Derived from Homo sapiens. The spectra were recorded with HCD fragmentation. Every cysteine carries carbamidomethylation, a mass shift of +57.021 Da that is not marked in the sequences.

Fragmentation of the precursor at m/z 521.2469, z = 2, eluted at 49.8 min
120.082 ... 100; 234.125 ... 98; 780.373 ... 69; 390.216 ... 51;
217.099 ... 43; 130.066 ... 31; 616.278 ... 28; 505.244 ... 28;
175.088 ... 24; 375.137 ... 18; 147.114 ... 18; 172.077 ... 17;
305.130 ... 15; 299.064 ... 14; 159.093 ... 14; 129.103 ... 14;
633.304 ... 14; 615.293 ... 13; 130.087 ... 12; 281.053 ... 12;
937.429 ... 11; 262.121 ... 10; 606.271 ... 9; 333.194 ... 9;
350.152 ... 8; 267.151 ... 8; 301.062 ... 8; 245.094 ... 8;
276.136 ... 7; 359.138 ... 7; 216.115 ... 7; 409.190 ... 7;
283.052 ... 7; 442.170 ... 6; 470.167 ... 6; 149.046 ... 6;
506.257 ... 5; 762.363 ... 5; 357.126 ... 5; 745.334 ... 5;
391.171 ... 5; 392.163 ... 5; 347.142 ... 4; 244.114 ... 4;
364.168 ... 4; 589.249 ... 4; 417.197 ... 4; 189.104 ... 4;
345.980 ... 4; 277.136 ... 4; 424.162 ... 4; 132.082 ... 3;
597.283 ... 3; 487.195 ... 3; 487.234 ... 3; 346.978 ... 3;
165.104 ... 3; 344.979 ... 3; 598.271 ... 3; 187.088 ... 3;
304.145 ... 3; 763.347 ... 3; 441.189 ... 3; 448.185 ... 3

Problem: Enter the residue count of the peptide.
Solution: Residue count: 8.

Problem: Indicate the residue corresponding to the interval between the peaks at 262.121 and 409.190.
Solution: The residue matching the gap of 147.069 is phenylalanine (F), residue mass 147.068.

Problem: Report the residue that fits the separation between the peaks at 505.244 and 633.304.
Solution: The difference is 128.060, which corresponds to glutamine (Q), residue mass 128.059.

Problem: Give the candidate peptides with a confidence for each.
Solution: NFFQDGWK [secure]

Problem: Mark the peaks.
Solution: 147.114 -> y1, 333.194 -> y2, 390.216 -> y3, 505.244 -> y4, 633.304 -> y5, 780.373 -> y6, 262.121 -> b2, 409.190 -> b3, 129.103 -> y1-H2O, 130.087 -> y1-NH3, 487.234 -> y4-H2O, 615.293 -> y5-H2O, 616.278 -> y5-NH3, 762.363 -> y6-H2O, 763.347 -> y6-NH3, 245.094 -> b2-NH3, 392.163 -> b3-NH3, 234.125 -> a2, 276.136 -> FQ internal, 359.138 -> DGW internal, 448.185 -> FQDG internal, 487.195 -> QDGW internal, 120.082 -> imm. F, 159.093 -> imm. W

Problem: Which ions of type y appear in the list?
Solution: y1, y2, y3, y4, y5 and y6.

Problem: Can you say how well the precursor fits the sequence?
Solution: Calculation gives m/z 521.2431, hence an error of +7.4 ppm.

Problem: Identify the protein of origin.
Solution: Arf-GAP with SH3 domain, ANK repeat and PH domain-containing protein 3 (ASAP3, Q8TDY4), residues 224 to 231.

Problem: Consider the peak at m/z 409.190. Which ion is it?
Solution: The peak at m/z 409.190 is b3: the first 3 residues (NFF), charge 1+.